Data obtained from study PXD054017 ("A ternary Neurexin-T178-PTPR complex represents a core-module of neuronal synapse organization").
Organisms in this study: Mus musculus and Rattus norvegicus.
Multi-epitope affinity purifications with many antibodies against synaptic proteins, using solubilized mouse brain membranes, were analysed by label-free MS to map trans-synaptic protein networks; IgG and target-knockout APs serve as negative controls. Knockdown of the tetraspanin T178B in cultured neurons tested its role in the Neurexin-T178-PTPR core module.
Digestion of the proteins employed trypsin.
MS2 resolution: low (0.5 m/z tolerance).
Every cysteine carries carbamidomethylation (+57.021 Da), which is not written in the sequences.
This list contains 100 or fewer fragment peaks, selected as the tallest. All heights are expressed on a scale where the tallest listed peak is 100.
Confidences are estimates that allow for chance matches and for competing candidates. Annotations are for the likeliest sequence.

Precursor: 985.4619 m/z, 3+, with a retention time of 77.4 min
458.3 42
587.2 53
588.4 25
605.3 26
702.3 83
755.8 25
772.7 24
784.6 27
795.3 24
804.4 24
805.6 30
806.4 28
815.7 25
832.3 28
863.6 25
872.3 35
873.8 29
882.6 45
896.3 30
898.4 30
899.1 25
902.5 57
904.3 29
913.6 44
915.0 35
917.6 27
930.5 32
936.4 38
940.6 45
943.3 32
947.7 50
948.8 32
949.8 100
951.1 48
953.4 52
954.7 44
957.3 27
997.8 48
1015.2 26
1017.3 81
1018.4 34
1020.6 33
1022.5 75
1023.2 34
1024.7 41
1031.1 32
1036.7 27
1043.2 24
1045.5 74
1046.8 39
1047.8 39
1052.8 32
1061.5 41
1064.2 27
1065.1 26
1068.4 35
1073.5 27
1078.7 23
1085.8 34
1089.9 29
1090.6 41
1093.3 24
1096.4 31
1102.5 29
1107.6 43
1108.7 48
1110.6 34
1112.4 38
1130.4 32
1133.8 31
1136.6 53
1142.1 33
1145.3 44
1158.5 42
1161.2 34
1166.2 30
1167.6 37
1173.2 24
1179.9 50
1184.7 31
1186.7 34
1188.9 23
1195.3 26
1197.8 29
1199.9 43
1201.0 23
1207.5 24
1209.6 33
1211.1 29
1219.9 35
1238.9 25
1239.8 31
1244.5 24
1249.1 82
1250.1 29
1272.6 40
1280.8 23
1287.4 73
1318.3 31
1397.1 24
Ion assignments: 458.3 is y4, 587.2 is y5, 588.4 is y5 M+1, 702.3 is y6, 795.3 is b6, 882.6 is b7, 930.5 is y8, 1045.5 is y9, 1108.7 is b9, 1145.3 is y20++, 1158.5 is y10, 1184.7 is b20++, 1249.1 is b21++, 1272.6 is y11, 1280.8 is b11
Rank 1: YPNKYESIIATLCENLDS[+27.9949]LDEPDAR (50%) or [+27.9949]-YPNKYESIIATLCENLDSLDEPDAR (20%) or YPNKYES[+27.9949]IIATLCENLDSLDEPDAR (10%) or YPNKYESIIAT[+27.9949]LCENLDSLDEPDAR (5%)
Measured neutral mass: 2953.364 Da